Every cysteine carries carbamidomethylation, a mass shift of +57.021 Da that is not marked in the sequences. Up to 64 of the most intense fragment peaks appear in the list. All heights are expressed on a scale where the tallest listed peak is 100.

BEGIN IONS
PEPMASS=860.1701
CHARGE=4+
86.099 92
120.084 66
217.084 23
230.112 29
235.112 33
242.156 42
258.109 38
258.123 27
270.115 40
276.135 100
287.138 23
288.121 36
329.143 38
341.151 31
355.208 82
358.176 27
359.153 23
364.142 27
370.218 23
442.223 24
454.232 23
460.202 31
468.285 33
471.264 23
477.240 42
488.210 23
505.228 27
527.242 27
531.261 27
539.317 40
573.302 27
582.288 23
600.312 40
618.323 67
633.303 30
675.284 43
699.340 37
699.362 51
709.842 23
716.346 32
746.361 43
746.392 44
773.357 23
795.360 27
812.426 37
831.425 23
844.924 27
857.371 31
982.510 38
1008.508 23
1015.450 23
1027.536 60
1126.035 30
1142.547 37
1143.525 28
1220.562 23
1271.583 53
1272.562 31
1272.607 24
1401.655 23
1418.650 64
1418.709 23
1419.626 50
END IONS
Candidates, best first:
1. FQSAAIGALQEASEAYLVGLFEDTNLCAIHAK - 0.90
Formula: C153H237N39O49S
Monoisotopic mass: 3436.6973 Da
Error: -13.4 ppm
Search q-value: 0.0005
Source protein: Histone H3.3 (H3-3A, P84243)
Species: Homo sapiens
Observed mass: 3436.651 Da
Assigned peaks: 86.099 -> imm(L/I), 230.112 -> int. SAA, 258.123 -> b2-H2O, 276.135 -> b2, 329.143 -> int. QEA, 355.208 -> y3, 359.153 -> int. ASEA, 468.285 -> y4, 488.210 -> b5-NH3, 505.228 -> int. LFED, 600.312 -> b6-H2O, 618.323 -> b6, 699.362 -> y6, 709.842 -> y12(2+), 746.392 -> b8, 982.510 -> y17(2+), 1027.536 -> y9, 1126.035 -> y20(2+), 1142.547 -> y10, 1271.583 -> y11, 1401.655 -> y12-NH3, 1418.650 -> y12

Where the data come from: The sample comes from Homo sapiens. Experimental condition: strain: 201B7 induced pluripotent stem cell line (passage 32); material: cell lysate tryptic digest. Digestion was done with trypsin. Acquired on TripleTOF 5600.